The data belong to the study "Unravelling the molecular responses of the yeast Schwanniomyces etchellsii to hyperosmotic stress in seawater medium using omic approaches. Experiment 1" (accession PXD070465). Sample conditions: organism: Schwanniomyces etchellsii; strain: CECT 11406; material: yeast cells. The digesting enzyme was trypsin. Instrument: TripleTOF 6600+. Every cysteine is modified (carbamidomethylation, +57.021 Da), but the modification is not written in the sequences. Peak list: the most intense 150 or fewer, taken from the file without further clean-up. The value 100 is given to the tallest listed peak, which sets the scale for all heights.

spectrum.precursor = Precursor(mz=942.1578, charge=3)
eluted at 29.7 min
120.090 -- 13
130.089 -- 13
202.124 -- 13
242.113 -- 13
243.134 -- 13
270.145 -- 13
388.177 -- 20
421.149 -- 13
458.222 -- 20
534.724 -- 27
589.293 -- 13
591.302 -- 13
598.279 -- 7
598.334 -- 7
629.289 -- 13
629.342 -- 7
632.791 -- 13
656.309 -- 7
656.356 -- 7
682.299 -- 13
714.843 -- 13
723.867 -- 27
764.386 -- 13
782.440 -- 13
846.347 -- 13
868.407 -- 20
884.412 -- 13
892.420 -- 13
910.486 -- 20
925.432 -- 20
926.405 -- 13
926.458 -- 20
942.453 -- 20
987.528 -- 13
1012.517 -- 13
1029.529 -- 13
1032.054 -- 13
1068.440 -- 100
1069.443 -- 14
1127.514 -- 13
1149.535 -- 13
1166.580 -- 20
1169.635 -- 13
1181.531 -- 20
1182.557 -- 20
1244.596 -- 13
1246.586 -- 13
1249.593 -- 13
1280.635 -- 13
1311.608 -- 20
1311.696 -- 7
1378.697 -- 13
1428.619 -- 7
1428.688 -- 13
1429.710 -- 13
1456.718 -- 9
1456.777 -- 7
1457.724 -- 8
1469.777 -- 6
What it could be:
- TTGQVYLELPSKEVIQIGSVDYEAGK, good, 90%
Modifications: none | Formula: C126H202N30O43 | Monoisotopic mass: 2823.4542 Da | Mass error: -0.9 ppm | Bond coverage: 9 of 25 | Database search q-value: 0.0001 | Neutral mass: 2823.452 Da | Order taken from the database: G3-Q4, Y6-L9, P10-E13, V14-I15, Q16-I17, S19-V20, D21-K26
Interpreted peaks:
723.87  b13^2
388.18  b4
868.41  y8
910.49  y17^2
925.43  y9
1166.58  y11
130.09  y1-NH3
242.11  b3-H2O
682.30  y6
987.53  b9-H2O
1149.54  y11-NH3
1169.64  y21^2
1378.70  y13
1429.71  b13-NH3
1311.70  y24^2